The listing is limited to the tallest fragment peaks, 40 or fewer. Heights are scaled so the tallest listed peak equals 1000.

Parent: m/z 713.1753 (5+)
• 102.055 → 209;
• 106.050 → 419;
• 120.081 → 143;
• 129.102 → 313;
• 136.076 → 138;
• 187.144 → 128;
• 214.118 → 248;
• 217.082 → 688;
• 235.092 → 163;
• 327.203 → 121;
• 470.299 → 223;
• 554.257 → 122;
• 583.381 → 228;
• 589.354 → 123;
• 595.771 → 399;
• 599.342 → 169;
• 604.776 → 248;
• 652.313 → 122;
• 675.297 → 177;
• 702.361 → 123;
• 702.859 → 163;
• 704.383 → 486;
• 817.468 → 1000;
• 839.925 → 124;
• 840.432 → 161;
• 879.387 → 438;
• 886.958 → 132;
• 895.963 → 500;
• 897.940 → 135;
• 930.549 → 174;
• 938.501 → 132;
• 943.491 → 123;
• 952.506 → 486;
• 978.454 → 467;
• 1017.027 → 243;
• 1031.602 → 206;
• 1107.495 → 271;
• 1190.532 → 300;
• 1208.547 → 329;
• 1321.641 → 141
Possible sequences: {"VNILYDPSHFVLQQLDYIAFIDHYHPYIK": "60%"}
Measured neutral mass: 3560.840 Da
Assignments:
ion	m/z
y1-H2O	129.102
b2	214.118
y11 2+ isotope	702.859
y13 2+	840.432
imm. F	120.081
imm. Y	136.076
y14 2+	897.940
y11 2+	702.361
b3	327.203
Further peaks fit a co-eluting peptide: TKSNDEFGVETILDKLLES [z=3] - y1 106.050, y2 235.092, y5 589.354, b6 675.297, y6 704.383, y7 817.468, b8 879.387, y8 930.549, b9 978.454, y9 1031.602, b10 1107.495, b11 1208.547

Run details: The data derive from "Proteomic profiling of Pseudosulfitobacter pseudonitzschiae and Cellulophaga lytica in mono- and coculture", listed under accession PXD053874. The study covers Cellulophaga lytica and Pseudosulfitobacter pseudonitzschiae. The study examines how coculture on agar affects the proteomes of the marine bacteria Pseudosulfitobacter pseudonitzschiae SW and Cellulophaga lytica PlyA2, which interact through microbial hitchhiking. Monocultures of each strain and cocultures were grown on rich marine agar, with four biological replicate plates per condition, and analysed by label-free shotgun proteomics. The protease here was trypsin. Instrument: Orbitrap Exploris 480, HCD.